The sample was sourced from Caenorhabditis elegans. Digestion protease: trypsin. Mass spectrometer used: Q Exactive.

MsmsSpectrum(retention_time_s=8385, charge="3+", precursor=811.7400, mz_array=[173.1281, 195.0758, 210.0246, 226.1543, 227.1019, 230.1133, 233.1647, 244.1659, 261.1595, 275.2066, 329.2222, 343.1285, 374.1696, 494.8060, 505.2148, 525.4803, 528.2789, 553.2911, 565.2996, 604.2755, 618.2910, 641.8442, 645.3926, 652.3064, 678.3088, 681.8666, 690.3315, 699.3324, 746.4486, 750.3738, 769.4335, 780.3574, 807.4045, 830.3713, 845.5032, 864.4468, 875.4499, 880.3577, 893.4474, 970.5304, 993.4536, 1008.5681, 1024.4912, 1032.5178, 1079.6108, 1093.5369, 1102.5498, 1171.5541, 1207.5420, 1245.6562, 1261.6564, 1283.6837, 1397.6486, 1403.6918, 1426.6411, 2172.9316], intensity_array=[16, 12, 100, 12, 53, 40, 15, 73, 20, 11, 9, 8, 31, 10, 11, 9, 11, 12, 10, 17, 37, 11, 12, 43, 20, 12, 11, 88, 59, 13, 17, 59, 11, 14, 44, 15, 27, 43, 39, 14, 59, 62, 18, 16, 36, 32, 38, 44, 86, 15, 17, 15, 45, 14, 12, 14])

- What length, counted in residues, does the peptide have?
  Peptide length = 20 residues.

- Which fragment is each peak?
  y2 +KK (275.2066); y5 +QEI (645.3926); y6 +T (746.4486); y7 +V (845.5032); y8 +Y (1008.5681); y9 +A (1079.6108); b5 (678.3088); b7 +SD (880.3577); b8 +I (993.4536); b10 +VD (1207.5420); b10 2+ (604.2755); y18-NH3 2+ (1093.5369); b6-H2O 2+ (374.1696)

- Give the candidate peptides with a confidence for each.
  MVFHYSDIVDFAYVTQEIKK - 99%

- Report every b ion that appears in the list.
  b5, b7, b8 and b10.

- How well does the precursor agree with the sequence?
  Taking 811.7435 as the calculated m/z, the error equals -4.3 ppm.

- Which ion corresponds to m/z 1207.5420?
  The identity of the m/z 1207.5420 peak is b10: the first 10 residues (MVFHYSDIVD), charge 1+.